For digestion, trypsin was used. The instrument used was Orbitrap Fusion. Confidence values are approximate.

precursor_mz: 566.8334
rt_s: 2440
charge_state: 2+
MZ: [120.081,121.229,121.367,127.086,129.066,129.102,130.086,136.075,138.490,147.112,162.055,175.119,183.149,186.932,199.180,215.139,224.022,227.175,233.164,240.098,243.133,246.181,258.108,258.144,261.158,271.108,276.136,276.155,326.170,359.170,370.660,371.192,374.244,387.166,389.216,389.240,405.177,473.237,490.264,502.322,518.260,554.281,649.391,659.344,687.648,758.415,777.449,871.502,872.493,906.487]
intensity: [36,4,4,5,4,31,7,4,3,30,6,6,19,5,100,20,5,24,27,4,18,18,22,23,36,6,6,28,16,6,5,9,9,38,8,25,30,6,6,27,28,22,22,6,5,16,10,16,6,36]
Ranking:
  LLEQFLIEK: 99%
Modifications: none; Order not shown by the fragments: none
Peaks accounted for: immonium F 120.081, y1-H2O 129.102, y1-NH3 130.086, y1 147.112, a2 199.180, int. LE-CO 215.139, b2 227.175, int. FL-CO 233.164, int. EQ-H2O 240.098, int. LE 243.133, int. EQ 258.108, y2-H2O 258.144, int. FL 261.158, int. QF 276.136, y2 276.155, int. LEQ 371.192, int. FLI 374.244, int. EQF-H2O 387.166, int. QFL 389.216, y3 389.240, int. EQF 405.177, y4 502.322, int. LEQF 518.260, y5 649.391, y6 777.449, y7 906.487